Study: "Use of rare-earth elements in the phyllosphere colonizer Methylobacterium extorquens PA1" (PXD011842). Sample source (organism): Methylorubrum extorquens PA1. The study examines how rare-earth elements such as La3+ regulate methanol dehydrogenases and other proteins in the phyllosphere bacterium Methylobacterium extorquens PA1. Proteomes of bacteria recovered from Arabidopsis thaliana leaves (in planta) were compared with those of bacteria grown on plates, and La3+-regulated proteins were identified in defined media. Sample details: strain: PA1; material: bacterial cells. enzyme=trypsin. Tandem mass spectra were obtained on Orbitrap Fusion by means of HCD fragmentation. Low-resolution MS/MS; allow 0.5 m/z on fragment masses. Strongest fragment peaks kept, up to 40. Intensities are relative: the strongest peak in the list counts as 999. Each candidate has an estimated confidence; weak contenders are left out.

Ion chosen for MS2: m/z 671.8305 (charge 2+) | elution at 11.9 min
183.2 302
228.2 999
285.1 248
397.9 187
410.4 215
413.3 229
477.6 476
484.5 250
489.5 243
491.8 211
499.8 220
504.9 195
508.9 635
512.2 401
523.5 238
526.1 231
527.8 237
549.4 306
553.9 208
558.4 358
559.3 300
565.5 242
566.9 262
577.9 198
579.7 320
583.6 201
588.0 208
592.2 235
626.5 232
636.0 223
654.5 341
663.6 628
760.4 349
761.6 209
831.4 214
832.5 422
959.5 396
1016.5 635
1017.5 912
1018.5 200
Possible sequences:
- GAVVGGAAGSM[Oxidation]AGHGK (confidence 0.90)
Chemical formula: C54H91N19O19S
Explained intensity: 34%
Cleavages seen: 5 of 15
Measured neutral mass: 1341.646 Da
Fragment annotation:
| m/z | ion |
|---|---|
| 228.2 | b3 |
| 413.3 | a6 |
| 499.8 | y12-H2O++ |
| 508.9 | y12++ |
| 512.2 | b7 |
| 558.4 | y13++ |
| 760.4 | y8 |
| 831.4 | y9 |
| 959.5 | y11 |
| 1016.5 | y12 |